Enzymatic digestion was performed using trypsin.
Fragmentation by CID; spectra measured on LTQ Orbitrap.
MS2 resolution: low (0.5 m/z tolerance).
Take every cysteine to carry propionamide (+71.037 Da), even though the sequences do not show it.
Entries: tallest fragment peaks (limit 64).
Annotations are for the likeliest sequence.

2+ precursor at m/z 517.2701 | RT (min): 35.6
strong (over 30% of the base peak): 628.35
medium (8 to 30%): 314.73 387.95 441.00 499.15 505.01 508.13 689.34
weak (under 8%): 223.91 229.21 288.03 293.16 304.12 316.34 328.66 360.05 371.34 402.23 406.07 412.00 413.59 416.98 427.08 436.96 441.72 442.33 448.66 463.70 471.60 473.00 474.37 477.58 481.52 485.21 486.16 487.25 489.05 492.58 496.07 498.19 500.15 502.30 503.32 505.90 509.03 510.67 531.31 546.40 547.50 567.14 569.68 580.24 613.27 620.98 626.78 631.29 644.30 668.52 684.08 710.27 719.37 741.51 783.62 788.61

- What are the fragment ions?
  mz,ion
304.12,y2 +ER
531.31,y4 +IN
628.35,y5 +P
314.73,y5++
741.51,y6 +I
293.16,b2 +EY
503.32,b4 +IP
485.21,b4-H2O
508.13,p-H2O++

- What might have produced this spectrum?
  EYIPINER - very likely

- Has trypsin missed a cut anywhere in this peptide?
  No missed cleavages.

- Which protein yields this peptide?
  Citrate synthase (CPZ25_003670, A0A4P9C778), residues 446 to 453.

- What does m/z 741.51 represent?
  The signal at m/z 741.51 is annotated y6: the last 6 residues (IPINER), charge 1+.